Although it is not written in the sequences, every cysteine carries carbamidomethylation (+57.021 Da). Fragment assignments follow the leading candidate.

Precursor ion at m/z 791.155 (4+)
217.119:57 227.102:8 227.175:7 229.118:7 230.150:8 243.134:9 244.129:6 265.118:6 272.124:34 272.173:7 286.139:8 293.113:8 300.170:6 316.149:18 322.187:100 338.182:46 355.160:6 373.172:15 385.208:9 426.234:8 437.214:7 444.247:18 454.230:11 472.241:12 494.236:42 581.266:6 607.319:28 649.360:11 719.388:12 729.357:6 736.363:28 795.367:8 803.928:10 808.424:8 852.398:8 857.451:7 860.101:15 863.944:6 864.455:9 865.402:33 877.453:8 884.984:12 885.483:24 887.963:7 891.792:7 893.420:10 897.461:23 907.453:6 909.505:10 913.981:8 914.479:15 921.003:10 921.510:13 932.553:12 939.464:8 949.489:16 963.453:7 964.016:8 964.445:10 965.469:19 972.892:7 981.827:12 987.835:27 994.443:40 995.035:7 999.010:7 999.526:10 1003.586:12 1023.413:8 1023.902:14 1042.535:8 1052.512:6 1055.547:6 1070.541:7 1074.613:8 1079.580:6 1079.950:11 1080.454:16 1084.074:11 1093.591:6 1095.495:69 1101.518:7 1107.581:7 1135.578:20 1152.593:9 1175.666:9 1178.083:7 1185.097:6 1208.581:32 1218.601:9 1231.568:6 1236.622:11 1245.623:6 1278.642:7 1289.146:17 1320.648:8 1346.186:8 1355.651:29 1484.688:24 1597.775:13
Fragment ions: {"322.187": "y2", "437.214": "y3", "494.236": "y4", "607.319": "y5", "736.363": "y6", "865.402": "y7", "994.443": "y8", "1095.495": "y9", "1208.581": "y10", "1355.651": "y11", "1484.688": "y12", "1597.775": "y13", "999.010": "y17^2", "1055.547": "y18^2", "1084.074": "y19^2", "1152.593": "y20^2", "1245.623": "y22^2", "1289.146": "y23^2", "897.461": "y24^3", "949.489": "y26^3", "987.835": "y27^3", "316.149": "b3", "373.172": "b4", "472.241": "b5", "1052.512": "b11", "1236.622": "y22-H2O^2", "355.160": "b4-H2O", "454.230": "b5-H2O", "444.247": "a5", "229.118": "internal-LD", "230.150": "internal-TK", "243.134": "internal-LE", "272.124": "internal-DGV", "286.139": "internal-LDG", "385.208": "internal-LDGV"}
Likeliest peptide: SLDGVISGEHGIGITKLEFLTEEEIGDFR (firm, 99%)
Mods: none
Molecular formula: C140H221N35O48
Calculated mass: 3160.5928 Da
Share of listed intensity explained: 52%
Backbone bonds with an ion: 22 of 28
Source protein: DUF3683 domain-containing protein (glpCD, Q0KEI0)
Protein positions: 770-798
Taxon: Cupriavidus necator
Stretches of unproven order: S1-L2, G8-E9, G13-K16, F28-R29

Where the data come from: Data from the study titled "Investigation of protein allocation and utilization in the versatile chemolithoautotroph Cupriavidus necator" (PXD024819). Sample origin: Cupriavidus necator H16. The sample: strain: H16 (DSM 428); genome: GCA_000009285.2; material: whole cells; setting: chemostat steady state; medium: minimal medium, ammonium limitation (fructose carbon source); dilution rate: 0.20 per hour. Digestion: trypsin. The instrument was Q Exactive HF, and the fragmentation method was HCD.